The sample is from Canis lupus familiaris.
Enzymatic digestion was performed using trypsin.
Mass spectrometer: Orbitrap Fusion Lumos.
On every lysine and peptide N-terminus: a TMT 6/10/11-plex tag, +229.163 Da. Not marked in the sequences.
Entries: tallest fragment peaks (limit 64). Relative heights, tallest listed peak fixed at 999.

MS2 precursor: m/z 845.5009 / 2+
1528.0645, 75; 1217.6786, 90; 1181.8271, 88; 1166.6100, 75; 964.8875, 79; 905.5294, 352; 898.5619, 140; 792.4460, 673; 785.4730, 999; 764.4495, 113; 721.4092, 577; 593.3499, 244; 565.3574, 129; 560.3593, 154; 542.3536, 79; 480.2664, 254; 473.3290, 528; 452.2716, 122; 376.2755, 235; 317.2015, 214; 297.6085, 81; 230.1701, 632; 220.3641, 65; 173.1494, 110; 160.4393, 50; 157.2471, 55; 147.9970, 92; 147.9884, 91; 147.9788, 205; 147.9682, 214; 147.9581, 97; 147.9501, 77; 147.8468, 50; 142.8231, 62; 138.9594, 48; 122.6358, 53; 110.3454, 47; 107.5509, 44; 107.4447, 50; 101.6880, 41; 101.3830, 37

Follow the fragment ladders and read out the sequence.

Converting the precursor at m/z 845.5009 (2+) to neutral mass gives 1688.987 Da.

y series, read from the C-terminus, beginning at water plus a proton (19.018):
y1 376.2755: +357.2577 = K(+229.16)
y2 473.3290: +97.0535 = P
y3 560.3593: +87.0303 = S
y5 785.4730: +225.1137 = a gap that fits P + Q (order open)
y6 898.5619: +113.0889 = L/I
End of the y ladder to MH+: 791.43 = a gap, left open

b-ion series, N-terminus onward, starting at 1.007 (a proton):
b1 317.2015: +316.1942 = S with the terminal +229.16
b2 480.2664: +163.0649 = Y
b3 593.3499: +113.0835 = L/I
b4 721.4092: +128.0593 = Q
b5 792.4460: +71.0368 = A
b6 905.5294: +113.0834 = L/I
b ion 1217.6786: +312.1492 = a gap, left open
Delta mass, final b ion to full peptide (MH+ minus water): 454.31 = a gap that fits K(+229.16) + P (order open)

From these steps alone: SYLQAL[gap 225.1137]SPK. Any L could be I.

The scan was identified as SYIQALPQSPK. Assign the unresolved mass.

225.1137 Da is PQ, whose residues add up to 225.111.
Total: 1688.987 Da calculated, 1688.987 Da from the precursor.

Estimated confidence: 99%
Assigned peaks:
m/z 230.1701: whole tag
m/z 317.2015: b1
m/z 376.2755: y1
m/z 452.2716: a2
m/z 473.3290: y2
m/z 480.2664: b2
m/z 542.3536: y3-H2O
m/z 560.3593: y3
m/z 565.3574: a3
m/z 593.3499: b3
m/z 721.4092: b4
m/z 764.4495: a5
m/z 785.4730: y5
m/z 792.4460: b5
m/z 898.5619: y6
m/z 905.5294: b6
m/z 1217.6786: b9